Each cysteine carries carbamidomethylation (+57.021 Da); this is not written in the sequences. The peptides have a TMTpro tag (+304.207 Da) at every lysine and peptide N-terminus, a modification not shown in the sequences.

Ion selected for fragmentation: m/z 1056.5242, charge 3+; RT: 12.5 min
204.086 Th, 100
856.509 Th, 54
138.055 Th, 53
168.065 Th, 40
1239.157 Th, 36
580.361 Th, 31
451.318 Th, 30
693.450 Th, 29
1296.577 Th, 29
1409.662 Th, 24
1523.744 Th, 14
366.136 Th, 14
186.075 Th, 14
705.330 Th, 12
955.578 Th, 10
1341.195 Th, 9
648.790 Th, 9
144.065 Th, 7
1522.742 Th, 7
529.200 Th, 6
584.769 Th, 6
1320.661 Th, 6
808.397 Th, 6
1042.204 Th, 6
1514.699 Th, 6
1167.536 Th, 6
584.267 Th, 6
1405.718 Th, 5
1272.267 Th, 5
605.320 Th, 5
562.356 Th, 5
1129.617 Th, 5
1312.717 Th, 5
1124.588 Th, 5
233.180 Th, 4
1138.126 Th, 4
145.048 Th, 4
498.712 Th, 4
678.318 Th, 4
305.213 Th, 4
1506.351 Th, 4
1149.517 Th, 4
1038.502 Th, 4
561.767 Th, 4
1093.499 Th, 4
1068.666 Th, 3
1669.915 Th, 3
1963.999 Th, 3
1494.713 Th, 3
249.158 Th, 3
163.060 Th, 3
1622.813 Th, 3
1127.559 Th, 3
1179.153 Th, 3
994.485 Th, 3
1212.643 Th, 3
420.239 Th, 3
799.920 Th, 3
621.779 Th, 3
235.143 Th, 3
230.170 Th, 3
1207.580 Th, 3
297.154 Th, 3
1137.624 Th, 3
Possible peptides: {"DN[+892.3172]ATEEEILVYLEK at M+1": 0.90}
Mods: an N-glycan of composition HexNAc2Hex3 on N2
Monoisotopic mass: 3165.5460 Da
Backbone bonds with an ion: 9 of 13
Protein: Prosaposin (PSAP, P07602)
Residues: 79-92
Species: Homo sapiens
Observed mass: 3166.551 Da (M+1 peak)
Annotated peaks:
138.055  HexNAc fragment
144.065  HexNAc fragment
168.065  HexNAc-2H2O
186.075  HexNAc-H2O
204.086  HexNAc
305.213  whole tag
366.136  HexHexNAc
420.239  b1
451.318  y1
562.356  y2-H2O
580.361  y2
605.320  b3
693.450  y3
856.509  y4
955.578  y5
1068.666  y6
1093.499  b7
1137.624  Y0²⁺
1138.126  Y0²⁺ 13C
1239.157  Y1²⁺
1669.915  y11

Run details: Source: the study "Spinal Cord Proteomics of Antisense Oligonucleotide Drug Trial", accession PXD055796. Biological source: Homo sapiens. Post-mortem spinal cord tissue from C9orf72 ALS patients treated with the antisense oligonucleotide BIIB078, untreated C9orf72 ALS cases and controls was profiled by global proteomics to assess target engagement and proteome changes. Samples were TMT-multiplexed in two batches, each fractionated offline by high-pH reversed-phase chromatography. Recorded for this sample: run type: fraction series; material: spinal cord tissue; extract: high-pH reversed-phase peptide fraction; fraction: 49. Digestion: trypsin. Instrument used: Orbitrap Astral. Fragmentation used: HCD.